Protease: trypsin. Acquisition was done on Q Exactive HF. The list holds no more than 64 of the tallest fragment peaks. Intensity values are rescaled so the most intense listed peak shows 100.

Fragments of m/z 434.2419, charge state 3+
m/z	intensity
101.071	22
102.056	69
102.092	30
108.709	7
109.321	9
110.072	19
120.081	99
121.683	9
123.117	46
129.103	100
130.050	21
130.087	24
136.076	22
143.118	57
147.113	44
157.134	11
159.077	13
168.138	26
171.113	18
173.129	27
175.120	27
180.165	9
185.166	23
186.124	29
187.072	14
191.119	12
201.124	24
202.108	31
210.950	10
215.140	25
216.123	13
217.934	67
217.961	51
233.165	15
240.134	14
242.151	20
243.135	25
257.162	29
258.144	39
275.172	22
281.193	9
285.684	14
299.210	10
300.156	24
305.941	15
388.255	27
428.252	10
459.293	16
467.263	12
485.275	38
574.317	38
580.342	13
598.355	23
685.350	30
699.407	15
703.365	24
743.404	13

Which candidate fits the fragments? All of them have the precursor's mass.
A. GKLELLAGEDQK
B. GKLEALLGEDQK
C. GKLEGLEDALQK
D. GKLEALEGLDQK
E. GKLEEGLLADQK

C = GKLEGLEDALQK. Looking at matched b and y ions, we get 5 for A, 5 for B, 12 for C, 5 for D and 6 for E.

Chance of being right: 99%
Fragment assignments: y1-H2O at 129.103, Imm-E at 102.056, y1 at 147.113, y2-NH3 at 258.144, b5 at 485.275, y5 at 574.317, y6-H2O at 685.350, y2-H2O at 257.162, b2 at 186.124, y3 at 388.255, b5++ at 243.135, y6 at 703.365, internal-LEG at 300.156, y1-NH3 at 130.087, b6 at 598.355, Imm-Q at 101.071, y2 at 275.172, y4 at 459.293, b6-H2O at 580.342, b5-H2O at 467.263, b3 at 299.210, b4 at 428.252, b3-H2O at 281.193